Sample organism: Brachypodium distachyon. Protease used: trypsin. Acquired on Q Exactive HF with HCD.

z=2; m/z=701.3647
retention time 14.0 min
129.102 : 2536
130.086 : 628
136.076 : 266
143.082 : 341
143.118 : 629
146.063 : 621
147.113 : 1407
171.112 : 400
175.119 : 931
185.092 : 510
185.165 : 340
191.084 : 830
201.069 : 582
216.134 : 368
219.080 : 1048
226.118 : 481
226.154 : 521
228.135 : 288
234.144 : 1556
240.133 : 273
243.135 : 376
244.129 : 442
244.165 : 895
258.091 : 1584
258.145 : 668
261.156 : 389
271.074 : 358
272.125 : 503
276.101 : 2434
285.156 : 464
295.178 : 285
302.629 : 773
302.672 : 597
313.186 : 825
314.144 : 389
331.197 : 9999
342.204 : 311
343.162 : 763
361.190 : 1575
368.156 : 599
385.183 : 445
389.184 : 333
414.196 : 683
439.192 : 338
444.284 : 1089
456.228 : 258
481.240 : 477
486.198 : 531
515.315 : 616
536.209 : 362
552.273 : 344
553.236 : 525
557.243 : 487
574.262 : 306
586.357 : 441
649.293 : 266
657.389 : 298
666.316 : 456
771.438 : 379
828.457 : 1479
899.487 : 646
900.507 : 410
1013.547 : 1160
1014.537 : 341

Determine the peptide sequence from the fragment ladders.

Charge 2+ and m/z 701.3647 put the neutral mass of the precursor at 1400.715 Da.

y ions: C-terminus first, starting mass water plus a proton (19.018):
y1 147.113: +128.095 = K
y2 234.144: +87.031 = S
y3 331.197: +97.053 = P
y4 444.284: +113.087 = L/I
y5 515.315: +71.031 = A
y6 586.357: +71.042 = A
y7 657.389: +71.032 = A
y8 771.438: +114.049 = N
y9 828.457: +57.019 = G
y10 899.487: +71.030 = A
y11 1013.547: +114.060 = N
From the last y ion to the intact peptide (MH+): 388.18 = a gap, left open

The b series is read from the N-terminus and starts from a proton (1.007):
b2 219.080: +218.073 = maybe A + M(+15.99), or M + S; order not shown
b3 276.101: +57.021 = G
b4 389.184: +113.083 = L/I
b6 574.262: +185.078 = maybe A + N, or G + Q; order not shown

These singly charged ions give only part of the sequence: {218.073}GLNAGNAAALPSK. L stands for leucine or isoleucine, which have the same mass.

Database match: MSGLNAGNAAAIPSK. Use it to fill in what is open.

218.073: MS, 218.073 by calculation
Calculated mass 1400.708 Da; observed 1400.715 Da.

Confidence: very high
Assigned peaks:
y1-H2O 129.102
y1-NH3 130.086
internal AA 143.082
internal GL-CO 143.118
y1 147.113
internal GL 171.112
internal PS 185.092
a2 191.084
b2-H2O 201.069
y2-H2O 216.134
b2 219.080
internal LN 228.135
y2 234.144
internal SGL-H2O 240.133
b3-H2O 258.091
internal SGL 258.145
b3 276.101
internal GLN 285.156
y3-H2O 313.186
internal AGNA 314.144
y3 331.197
a4 361.190
b4 389.184
y4 444.284
b5-NH3 486.198
y5 515.315
b6-NH3 557.243
b6 574.262
y6 586.357
y7 657.389
y8 771.438
y9 828.457
y10 899.487
y11 1013.547